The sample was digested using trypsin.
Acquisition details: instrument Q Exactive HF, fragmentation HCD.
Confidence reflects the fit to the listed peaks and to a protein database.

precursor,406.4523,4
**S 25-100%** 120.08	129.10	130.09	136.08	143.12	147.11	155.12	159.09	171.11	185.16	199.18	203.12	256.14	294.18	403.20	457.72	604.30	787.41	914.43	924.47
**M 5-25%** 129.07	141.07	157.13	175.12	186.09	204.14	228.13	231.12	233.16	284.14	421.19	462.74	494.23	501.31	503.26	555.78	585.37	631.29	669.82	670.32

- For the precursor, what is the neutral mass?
  Subtract 1.00728 from the m/z and multiply the result by 4: 1621.780 Da.

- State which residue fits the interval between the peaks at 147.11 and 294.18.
  The difference is 147.07, which corresponds to phenylalanine (F), residue mass 147.07.

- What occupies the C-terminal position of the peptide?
  It is lysine (K).

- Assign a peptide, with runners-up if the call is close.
  GGAVMPWHHQLDFK
Confidence: 99%

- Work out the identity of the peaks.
  * 147.11 = y1
* 294.18 = y2
* 787.41 = y6
* 924.47 = y7
* 462.74 = y7^2
* 555.78 = y8^2
* 604.30 = y9^2
* 403.20 = y9^3
* 669.82 = y10^2
* 186.09 = b3
* 129.10 = y1-18
* 130.09 = y1-17
* 129.07 = int(GA)
* 143.12 = int(AV-28)
* 171.11 = int(AV)
* 203.12 = int(VM-28)
* 228.13 = int(GAV)
* 231.12 = int(VM)
* 256.14 = int(PW-28)
* 284.14 = int(PW)
* 421.19 = int(PWH)
* 494.23 = int(HQLD)
* 120.08 = immonium F
* 159.09 = immonium W
* 670.32 = y10^2 isotope